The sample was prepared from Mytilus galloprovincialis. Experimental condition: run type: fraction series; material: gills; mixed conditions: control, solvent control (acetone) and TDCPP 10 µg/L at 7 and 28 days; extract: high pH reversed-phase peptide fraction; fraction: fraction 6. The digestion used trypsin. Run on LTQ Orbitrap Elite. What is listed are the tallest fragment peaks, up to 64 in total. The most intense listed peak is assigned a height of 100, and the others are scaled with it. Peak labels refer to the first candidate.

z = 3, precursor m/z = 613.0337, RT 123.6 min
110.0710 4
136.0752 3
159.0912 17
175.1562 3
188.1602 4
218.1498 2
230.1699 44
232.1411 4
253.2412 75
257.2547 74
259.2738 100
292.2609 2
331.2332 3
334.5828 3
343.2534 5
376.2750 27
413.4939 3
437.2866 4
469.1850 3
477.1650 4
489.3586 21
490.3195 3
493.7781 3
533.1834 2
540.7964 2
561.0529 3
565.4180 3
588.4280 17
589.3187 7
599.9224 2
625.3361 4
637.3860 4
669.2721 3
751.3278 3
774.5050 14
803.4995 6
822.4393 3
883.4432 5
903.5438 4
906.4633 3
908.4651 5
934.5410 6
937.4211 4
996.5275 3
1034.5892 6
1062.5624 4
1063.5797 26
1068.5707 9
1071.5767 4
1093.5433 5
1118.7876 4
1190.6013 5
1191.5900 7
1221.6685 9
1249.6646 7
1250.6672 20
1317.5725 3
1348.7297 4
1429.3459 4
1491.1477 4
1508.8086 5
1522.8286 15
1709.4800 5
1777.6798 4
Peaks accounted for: 376.2750 y1 +K(tmt), 489.3586 y2 +I, 588.4280 y3 +V, 774.5050 y4 +W, 903.5438 y5 +E, 1034.5892 y6 +M, 1250.6672 y8 +SE, 803.4995 b3 +(tmt)-K(tmt)SE, 934.5410 b4 +M, 1063.5797 b5 +E, 1249.6646 b6 +W, 625.3361 b6++, 1348.7297 b7 +V, 1221.6685 a6, 477.1650 SEME internal, 159.0912 imm(W), 230.1699 cleaved tag
Proposed sequence: (tmt)-K(tmt)SEMEWVIK(tmt), 99%
Modified residues: a TMT 6/10/11-plex tag on the N-terminus, a TMT 6/10/11-plex tag on K1 and a TMT 6/10/11-plex tag on K9 | Calculated monoisotopic mass: 1836.0788 Da | Backbone bonds with an ion: 7 of 8 | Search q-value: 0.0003 | Protein: Heterogeneous nuclear ribonucleoprotein F/H (MGAL_10B079349, A0A8B6DV60) | Residues: 102-110 | Protein's organism: Mytilus galloprovincialis | Observed mass: 1836.079 Da